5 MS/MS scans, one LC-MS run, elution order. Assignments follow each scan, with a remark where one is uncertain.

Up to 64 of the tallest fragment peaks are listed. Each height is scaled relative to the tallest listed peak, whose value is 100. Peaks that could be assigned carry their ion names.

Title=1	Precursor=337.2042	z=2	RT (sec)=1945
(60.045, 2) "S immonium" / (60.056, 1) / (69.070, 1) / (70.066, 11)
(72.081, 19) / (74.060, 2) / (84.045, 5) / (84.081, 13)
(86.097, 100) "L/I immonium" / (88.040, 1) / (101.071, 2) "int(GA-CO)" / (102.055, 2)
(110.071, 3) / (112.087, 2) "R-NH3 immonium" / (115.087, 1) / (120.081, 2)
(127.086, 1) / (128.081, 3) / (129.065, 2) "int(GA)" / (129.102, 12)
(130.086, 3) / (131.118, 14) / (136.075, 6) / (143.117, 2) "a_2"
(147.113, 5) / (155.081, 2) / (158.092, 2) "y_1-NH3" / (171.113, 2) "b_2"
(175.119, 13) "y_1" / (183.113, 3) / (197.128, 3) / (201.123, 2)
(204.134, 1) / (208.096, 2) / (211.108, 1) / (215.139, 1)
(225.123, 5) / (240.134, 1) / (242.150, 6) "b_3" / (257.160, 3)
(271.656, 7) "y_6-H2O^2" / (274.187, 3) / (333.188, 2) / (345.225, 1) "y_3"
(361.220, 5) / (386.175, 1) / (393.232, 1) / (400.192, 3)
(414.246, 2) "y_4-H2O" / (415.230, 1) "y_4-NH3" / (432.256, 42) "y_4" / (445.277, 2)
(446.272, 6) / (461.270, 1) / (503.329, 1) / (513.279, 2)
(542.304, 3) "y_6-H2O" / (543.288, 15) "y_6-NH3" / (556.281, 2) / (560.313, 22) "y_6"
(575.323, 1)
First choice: LGASGLR
Match confidence: more likely than not, 65%
Other possibilities: something else (less likely, 35%)

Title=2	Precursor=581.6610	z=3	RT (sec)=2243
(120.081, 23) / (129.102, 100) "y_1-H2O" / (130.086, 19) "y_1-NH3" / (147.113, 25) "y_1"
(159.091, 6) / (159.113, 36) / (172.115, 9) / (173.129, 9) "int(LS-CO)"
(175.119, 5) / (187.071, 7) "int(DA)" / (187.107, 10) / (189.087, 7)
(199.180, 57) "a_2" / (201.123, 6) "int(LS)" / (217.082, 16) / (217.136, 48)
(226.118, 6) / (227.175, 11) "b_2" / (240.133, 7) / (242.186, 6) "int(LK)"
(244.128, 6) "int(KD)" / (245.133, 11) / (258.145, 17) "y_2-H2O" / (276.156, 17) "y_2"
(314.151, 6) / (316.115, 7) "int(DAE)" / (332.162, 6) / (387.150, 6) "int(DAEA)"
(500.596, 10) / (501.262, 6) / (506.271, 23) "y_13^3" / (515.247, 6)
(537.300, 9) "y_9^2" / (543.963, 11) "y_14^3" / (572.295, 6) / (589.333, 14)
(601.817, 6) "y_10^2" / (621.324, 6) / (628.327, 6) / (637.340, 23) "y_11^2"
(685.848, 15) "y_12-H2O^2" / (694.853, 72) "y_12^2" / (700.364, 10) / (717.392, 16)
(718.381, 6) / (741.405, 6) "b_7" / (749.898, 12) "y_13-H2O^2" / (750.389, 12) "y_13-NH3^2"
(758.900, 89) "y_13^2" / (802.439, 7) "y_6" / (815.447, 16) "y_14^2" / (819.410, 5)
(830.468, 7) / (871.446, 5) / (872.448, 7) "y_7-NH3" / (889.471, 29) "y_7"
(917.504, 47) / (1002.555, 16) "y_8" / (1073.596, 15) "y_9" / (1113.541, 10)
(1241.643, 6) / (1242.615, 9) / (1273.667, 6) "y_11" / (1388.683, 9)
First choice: LLKDAEALSQRLEEK
Match confidence: almost certain, 99%
Other possibilities: -
PTMs: none; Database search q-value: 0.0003

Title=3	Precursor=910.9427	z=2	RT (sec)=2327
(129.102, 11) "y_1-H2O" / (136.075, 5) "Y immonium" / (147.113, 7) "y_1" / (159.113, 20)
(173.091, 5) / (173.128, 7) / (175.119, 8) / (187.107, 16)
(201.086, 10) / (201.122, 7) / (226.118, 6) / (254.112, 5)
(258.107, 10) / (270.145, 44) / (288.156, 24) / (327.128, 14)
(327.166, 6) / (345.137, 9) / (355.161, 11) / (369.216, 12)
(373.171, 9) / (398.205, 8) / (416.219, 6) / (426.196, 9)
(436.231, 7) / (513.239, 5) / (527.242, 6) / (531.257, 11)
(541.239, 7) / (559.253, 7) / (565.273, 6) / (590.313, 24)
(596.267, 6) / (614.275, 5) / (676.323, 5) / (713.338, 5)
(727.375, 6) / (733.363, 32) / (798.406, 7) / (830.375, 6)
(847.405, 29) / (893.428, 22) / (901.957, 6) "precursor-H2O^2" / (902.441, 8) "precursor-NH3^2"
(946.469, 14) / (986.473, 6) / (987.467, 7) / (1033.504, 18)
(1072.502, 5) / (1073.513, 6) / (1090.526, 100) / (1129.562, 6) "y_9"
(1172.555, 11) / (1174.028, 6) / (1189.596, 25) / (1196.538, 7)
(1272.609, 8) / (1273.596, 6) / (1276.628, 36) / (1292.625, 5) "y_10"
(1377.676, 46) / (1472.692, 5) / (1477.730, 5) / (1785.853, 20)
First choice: LGTQEYLQQLESHM[Oxidation]K
Match confidence: about even, 45%
Other possibilities: something else (about even, 55%)

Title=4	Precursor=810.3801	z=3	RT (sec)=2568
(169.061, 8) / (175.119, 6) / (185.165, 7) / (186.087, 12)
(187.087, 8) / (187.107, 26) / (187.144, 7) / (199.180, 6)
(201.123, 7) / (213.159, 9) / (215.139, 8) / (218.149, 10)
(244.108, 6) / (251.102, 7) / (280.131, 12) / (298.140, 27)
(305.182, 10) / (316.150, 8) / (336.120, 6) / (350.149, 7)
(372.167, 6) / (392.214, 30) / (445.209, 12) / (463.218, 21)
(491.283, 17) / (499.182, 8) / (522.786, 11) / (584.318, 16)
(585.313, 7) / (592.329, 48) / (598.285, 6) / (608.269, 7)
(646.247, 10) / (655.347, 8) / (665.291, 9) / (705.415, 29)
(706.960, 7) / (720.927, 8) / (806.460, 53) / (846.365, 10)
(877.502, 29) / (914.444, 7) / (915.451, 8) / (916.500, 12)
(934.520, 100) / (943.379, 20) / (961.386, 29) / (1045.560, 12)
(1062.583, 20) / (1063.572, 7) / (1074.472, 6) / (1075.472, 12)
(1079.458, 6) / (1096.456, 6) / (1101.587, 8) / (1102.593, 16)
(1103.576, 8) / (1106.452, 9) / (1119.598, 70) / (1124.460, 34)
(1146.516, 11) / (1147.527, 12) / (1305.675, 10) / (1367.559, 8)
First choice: no confident match

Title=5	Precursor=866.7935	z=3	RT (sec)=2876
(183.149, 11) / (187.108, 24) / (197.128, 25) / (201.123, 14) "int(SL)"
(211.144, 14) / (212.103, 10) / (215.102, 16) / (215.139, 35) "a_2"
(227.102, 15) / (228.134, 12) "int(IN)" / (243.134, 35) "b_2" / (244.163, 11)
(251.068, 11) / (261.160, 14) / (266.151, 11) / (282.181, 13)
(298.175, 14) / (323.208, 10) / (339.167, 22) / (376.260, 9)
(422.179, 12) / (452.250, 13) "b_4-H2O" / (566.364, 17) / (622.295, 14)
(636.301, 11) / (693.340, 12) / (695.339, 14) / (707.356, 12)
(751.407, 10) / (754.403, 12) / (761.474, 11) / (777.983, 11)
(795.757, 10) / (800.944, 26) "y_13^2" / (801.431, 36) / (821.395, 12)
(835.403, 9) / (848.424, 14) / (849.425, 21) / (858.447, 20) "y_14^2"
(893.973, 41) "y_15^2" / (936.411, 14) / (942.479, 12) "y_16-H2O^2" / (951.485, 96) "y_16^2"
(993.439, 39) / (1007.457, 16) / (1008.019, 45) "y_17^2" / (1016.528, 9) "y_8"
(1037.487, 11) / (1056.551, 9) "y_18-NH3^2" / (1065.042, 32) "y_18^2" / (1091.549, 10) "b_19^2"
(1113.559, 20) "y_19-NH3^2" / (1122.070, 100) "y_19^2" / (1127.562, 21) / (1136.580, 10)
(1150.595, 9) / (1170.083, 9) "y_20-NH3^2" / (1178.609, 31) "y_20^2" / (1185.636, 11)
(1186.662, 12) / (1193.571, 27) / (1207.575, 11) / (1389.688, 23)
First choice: ELINNLDADSLREVQQTLEELR
Match confidence: highly likely, 90%
Other possibilities: -
PTMs: none; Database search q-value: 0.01

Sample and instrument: Derived from Homo sapiens. Experimental condition: strain: HSkMC; material: skeletal muscle cells; genotype: overexpression of Flag-tagged cFeimin; treatment: adenoviral infection; bait Flag-cFeimin; time: 48 h differentiation; extract: anti-Flag (DYKDDDK) agarose pull-down; fraction: gel region 75-150 kDa. Digested with trypsin. Measured on Orbitrap Fusion (HCD).